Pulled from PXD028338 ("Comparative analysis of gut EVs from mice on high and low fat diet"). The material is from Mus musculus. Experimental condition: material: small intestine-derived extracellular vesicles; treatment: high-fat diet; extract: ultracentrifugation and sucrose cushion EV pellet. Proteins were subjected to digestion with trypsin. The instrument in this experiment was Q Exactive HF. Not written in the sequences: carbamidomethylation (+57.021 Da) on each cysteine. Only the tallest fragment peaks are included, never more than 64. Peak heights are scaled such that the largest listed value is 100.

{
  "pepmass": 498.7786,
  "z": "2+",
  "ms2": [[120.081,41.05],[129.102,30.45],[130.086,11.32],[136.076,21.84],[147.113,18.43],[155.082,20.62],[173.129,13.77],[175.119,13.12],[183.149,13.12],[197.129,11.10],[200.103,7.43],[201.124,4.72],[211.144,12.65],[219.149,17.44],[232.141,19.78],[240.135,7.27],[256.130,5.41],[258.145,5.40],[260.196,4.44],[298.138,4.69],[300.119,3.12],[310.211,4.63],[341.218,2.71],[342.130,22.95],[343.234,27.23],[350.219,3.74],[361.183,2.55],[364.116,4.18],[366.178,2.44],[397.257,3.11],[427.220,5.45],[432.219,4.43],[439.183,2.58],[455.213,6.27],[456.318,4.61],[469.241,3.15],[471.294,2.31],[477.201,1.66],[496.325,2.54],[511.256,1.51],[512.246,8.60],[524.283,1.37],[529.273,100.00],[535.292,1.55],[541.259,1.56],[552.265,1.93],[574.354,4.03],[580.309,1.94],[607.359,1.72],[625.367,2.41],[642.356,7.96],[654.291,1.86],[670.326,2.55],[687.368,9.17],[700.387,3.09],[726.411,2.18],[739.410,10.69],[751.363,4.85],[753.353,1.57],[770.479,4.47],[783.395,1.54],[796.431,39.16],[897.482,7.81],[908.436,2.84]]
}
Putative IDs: {"VTGPLPAEGR": "high, 99%"}
Modifications: none | Calculated monoisotopic mass: 995.5400 Da | Precursor mass error: +2.7 ppm | Explained intensity: 49% | Bond coverage: 9 of 9 | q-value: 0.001 | Neutral mass: 995.543 Da
Annotated peaks:
175.12 → y1
232.14 → y2
361.18 → y3
432.22 → y4
529.27 → y5
642.36 → y6
739.41 → y7
796.43 → y8
897.48 → y9
201.12 → b2
258.15 → b3
512.25 → y5-NH3
240.14 → b3-H2O
173.13 → a2
155.08 → int. GP
183.15 → int. PL-CO
211.14 → int. PL
256.13 → int. TGP
298.14 → int. PAE